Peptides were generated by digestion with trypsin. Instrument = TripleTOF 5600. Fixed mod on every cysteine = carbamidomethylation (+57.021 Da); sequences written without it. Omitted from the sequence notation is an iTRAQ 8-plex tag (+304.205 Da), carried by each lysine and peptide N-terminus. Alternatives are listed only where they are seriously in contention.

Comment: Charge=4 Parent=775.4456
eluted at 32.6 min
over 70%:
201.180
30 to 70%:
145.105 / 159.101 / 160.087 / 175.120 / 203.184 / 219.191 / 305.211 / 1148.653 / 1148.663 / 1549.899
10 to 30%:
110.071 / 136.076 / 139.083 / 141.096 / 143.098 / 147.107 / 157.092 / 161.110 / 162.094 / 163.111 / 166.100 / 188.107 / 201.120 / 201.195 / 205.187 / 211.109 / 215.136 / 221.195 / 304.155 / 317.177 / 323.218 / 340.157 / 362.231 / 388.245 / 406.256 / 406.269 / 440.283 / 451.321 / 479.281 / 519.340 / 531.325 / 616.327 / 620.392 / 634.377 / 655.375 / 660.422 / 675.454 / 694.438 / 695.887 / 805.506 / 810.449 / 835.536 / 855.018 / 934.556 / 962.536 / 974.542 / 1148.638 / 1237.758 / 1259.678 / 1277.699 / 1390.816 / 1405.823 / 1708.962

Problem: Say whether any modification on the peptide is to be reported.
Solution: Modifications to report: none.

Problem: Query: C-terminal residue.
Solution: R, arginine.

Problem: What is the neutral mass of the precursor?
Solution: First m/z − 1.00728, then × 4: 3097.753 Da.

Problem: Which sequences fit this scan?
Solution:
1. TLTGKEIEIDIEPTDKVER [confident]

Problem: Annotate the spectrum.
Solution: 175.120 y1 | 304.155 y2 | 305.211 intact tag | 406.256 b1 | 519.340 b2 | 620.392 b3 | 695.887 y9²⁺ | 835.536 y4 | 1148.653 y7 | 1259.678 y8-H2O | 1277.699 y8 | 1708.962 b10

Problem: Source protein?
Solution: Ubiquitin-like protein NEDD8 (Nedd8, P29595), residues 7 to 25.